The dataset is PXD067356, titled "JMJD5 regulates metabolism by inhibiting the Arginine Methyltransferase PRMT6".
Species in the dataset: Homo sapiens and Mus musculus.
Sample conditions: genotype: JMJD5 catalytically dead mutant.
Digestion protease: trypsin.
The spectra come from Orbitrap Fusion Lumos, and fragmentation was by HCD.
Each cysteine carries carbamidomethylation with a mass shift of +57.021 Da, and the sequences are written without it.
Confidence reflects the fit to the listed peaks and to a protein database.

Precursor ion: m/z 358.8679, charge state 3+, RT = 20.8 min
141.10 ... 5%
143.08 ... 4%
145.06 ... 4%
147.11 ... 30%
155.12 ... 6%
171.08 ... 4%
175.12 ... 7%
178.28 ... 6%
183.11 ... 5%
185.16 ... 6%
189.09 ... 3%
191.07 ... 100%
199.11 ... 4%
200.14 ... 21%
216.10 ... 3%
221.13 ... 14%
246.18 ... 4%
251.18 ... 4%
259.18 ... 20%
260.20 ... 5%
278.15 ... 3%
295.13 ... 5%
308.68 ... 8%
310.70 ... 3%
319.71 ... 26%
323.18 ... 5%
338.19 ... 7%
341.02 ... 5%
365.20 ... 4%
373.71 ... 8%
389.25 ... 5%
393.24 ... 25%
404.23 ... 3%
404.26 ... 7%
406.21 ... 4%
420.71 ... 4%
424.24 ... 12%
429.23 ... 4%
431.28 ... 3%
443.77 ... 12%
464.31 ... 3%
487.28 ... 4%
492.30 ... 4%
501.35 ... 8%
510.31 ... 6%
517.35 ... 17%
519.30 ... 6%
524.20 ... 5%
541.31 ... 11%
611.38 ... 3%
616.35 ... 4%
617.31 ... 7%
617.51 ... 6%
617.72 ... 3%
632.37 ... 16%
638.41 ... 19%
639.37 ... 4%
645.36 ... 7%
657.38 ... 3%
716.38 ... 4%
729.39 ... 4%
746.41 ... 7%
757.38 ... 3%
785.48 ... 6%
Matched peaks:
* 147.11 = y1 +K
* 404.26 = y3 +RT
* 517.35 = y4 +I
* 259.18 = y4(2+)
* 632.37 = y5 +D
* 746.41 = y6 +N
* 373.71 = y6(2+)
* 424.24 = y7(2+) +T
* 729.39 = y6-NH3
* 365.20 = y6-NH3(2+)
* 200.14 = a2
Likeliest peptide: NITNDIRTK
Certainty: 99%
Molecular formula: C44H79N15O16
Monoisotopic mass: 1073.5829 Da
Error: -1.0 ppm
Explained intensity: 26%
Bond coverage: 6 of 8
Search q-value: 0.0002
Observed mass: 1073.582 Da
Residues whose order the peaks leave open: N1-I2, R7-T8